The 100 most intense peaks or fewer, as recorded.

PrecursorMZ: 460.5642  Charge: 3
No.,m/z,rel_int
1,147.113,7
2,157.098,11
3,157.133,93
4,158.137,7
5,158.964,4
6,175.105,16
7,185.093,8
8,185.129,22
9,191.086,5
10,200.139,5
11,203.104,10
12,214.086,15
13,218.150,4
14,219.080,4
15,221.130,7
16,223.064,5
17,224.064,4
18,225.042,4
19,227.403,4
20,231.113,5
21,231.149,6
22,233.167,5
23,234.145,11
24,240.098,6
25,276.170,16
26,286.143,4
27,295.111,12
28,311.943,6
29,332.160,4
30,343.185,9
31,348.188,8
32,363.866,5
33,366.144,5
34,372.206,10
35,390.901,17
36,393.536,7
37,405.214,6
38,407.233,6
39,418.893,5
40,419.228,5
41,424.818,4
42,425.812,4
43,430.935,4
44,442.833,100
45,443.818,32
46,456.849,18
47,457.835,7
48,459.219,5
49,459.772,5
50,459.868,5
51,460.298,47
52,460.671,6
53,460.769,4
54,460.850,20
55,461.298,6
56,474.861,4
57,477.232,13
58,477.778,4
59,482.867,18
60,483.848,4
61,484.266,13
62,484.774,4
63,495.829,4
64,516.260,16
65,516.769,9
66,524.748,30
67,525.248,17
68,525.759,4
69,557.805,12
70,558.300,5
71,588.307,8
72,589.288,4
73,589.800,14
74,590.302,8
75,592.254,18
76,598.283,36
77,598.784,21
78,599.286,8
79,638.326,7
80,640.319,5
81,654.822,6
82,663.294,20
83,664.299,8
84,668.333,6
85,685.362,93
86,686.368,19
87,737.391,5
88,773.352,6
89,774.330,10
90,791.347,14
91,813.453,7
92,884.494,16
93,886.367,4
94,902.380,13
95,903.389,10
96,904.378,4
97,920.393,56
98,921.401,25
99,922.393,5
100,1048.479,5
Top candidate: ALFKEQADENSK (0.99)
Modifications: none | Chemical formula: C59H94N16O22 | Matched intensity: 37% | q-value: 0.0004 | Residues whose order the peaks leave open: none
Fragment annotation: 147.113 is y1 | 157.133 is a2 | 158.137 is a2 13C | 185.129 is b2 | 234.145 is y2 | 348.188 is y3 | 405.214 is int FKE | 459.219 is y4-H2O | 477.232 is y4 | 524.748 is y9 2+ | 525.248 is y9 2+ 13C | 592.254 is y5 | 598.283 is y10 2+ | 598.784 is y10 2+ 13C | 599.286 is y10 2+ 13C2 | 654.822 is y11 2+ | 663.294 is y6 | 664.299 is y6 13C | 774.330 is y7-NH3 | 791.347 is y7 | 902.380 is y8-H2O | 903.389 is y8-H2O 13C | 920.393 is y8 | 921.401 is y8 13C | 1048.479 is y9

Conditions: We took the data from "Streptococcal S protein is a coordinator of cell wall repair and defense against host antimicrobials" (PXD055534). Species of origin: Streptococcus pneumoniae D39. Recorded for this sample: strain: D39; material: cell lysate; medium: C+Y medium; time: exponential phase (OD600 0.2); extract: GFP-Trap pull-down. Digestion enzyme: trypsin. What were the spectra measured on? Orbitrap Exploris 480.